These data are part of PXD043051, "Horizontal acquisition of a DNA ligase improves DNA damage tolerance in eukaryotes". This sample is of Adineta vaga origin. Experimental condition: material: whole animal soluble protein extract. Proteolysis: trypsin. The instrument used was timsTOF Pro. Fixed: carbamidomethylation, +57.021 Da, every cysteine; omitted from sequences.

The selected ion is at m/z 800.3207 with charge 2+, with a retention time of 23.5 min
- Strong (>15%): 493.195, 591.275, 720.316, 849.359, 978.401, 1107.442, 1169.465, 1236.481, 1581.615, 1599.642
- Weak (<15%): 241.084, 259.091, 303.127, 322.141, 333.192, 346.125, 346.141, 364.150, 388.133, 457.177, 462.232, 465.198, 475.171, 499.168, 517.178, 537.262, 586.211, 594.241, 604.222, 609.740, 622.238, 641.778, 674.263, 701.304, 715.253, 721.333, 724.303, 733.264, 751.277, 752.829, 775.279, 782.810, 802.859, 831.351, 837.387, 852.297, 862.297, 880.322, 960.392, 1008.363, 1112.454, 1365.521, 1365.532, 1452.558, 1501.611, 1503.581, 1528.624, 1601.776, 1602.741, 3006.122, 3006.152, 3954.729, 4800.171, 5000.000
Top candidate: FSEEEEEEEESAR [99%]
Modified residues: none; Precursor mass error: +3.0 ppm; Share of listed intensity explained: 52%; Bonds covered: 10 of 12; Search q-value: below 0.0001; Measured neutral mass: 1598.627 Da; Order not fixed by the main ion series: S11-R13
What each peak is: 241.084 -> int. EE-H2O, 259.091 -> int. EE, 333.192 -> y3, 346.125 -> int. SEE, 346.141 -> b3-H2O, 364.150 -> b3, 388.133 -> int. EEE, 462.232 -> y4, 465.198 -> a4, 475.171 -> int. SEEE, 493.195 -> b4, 517.178 -> int. EEEE, 591.275 -> y5, 594.241 -> a5, 604.222 -> b5-H2O, 609.740 -> y10-H2O++, 622.238 -> b5, 674.263 -> y11-H2O++, 720.316 -> y6, 733.264 -> b6-H2O, 751.277 -> b6, 831.351 -> y7-H2O, 849.359 -> y7, 880.322 -> b7, 960.392 -> y8-H2O, 978.401 -> y8, 1107.442 -> y9, 1236.481 -> y10, 1365.532 -> y11, 1452.558 -> y12